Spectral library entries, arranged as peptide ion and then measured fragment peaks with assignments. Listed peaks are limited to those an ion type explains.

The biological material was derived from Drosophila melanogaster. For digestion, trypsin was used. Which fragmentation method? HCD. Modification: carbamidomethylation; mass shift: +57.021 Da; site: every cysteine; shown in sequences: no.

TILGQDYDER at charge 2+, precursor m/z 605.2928
101.0717 [0.10] Q immonium
136.0760 [0.05] Y immonium
143.1187 [0.04] int(LG-CO)
171.1133 [0.04] int(LG)
175.1196 [0.11] y1
186.0879 [0.03] int(GQ)
187.1448 [1.00] a2
215.1398 [0.41] b2
299.1728 [0.03] int(LGQ)
304.1624 [0.26] y2
419.1901 [0.03] y3
582.2538 [0.11] y4
697.2801 [0.11] y5
808.3190 [0.03] y6-NH3
825.3400 [0.06] y6
865.3380 [0.03] y7-NH3
882.3623 [0.53] y7
995.4465 [0.57] y8
Match probability: 0.99

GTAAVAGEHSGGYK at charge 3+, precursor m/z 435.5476
102.0557 [0.18] E immonium
110.0721 [0.48] H immonium
129.1030 [0.81] y1-H2O
130.0870 [0.51] y1-NH3
131.0822 [0.67] a2
136.0763 [0.22] Y immonium
141.0665 [0.57] b2-H2O
147.1136 [0.51] y1
159.0773 [0.54] b2
212.1040 [0.53] b3-H2O
230.1143 [0.18] b3
242.1507 [0.37] int(AAV)
324.6602 [0.16] y6²⁺
417.6919 [0.20] y8²⁺
424.2208 [0.17] y4
453.2115 [0.39] y9²⁺
502.7446 [0.14] y10²⁺
511.2531 [0.43] y5
648.3132 [0.40] y6
834.3792 [0.61] y8
905.4154 [1.00] y9
Match probability: 0.99

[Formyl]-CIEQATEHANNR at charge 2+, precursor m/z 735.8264
101.0716 [0.15] Q immonium
110.0722 [0.49] H immonium
175.1200 [0.38] y1
189.0327 [0.16] b1
274.1236 [0.47] a2
302.1187 [1.00] b2
431.1617 [0.56] b3
474.2433 [0.51] y4
611.3022 [0.78] y5
630.2607 [0.18] b5
740.3494 [0.42] y6
841.3947 [0.90] y7
912.4305 [0.84] y8
1040.4888 [0.32] y9
1169.5332 [0.38] y10
Match probability: 0.90

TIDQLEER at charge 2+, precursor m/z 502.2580
101.0718 [0.21] Q immonium
175.1197 [0.15] y1
187.1449 [1.00] a2
197.1294 [0.16] b2-H2O
215.1400 [0.14] b2
304.1626 [0.10] y2
433.2055 [0.06] y3
546.2904 [0.15] y4
657.3233 [0.04] y5-NH3
674.3494 [0.17] y5
789.3769 [0.74] y6
Match probability: 0.99